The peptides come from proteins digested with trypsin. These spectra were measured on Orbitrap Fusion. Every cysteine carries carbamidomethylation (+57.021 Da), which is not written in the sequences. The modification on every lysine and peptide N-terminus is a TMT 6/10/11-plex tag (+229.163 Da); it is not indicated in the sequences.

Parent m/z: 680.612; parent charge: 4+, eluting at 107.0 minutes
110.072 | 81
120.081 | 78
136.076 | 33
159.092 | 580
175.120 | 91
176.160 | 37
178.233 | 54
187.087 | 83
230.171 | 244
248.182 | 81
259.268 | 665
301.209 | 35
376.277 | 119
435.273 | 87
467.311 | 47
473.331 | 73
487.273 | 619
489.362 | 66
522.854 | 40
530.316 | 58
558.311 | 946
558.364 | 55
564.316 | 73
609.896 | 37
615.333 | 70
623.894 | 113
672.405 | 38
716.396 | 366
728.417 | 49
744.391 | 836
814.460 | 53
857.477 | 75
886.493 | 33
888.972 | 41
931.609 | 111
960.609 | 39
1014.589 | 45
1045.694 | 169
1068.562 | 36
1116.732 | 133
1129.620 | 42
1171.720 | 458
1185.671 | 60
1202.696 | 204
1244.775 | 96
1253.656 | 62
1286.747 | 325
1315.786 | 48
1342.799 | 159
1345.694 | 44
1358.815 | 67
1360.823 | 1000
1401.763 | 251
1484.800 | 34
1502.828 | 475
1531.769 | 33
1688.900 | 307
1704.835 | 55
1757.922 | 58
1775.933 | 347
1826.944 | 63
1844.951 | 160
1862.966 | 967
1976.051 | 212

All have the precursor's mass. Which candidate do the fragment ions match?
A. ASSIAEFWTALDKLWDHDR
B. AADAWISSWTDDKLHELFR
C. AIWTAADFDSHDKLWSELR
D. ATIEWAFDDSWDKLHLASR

The answer is B, AADAWISSWTDDKLHELFR.

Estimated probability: 0.99
Fragment assignments:
mz,ion
175.120,y1
435.273,y3
564.316,y4
814.460,y6
1171.720,y7
1286.747,y8
1401.763,y9
1502.828,y10
1688.900,y11
1775.933,y12
1862.966,y13
1976.051,y14
301.209,b1
487.273,b3
558.311,b4
744.391,b5
857.477,b6
1484.800,y10-H2O
1757.922,y12-H2O
1844.951,y13-H2O
530.316,a4
716.396,a5
110.072,immonium H
120.081,immonium F
159.092,immonium W
230.171,tag ion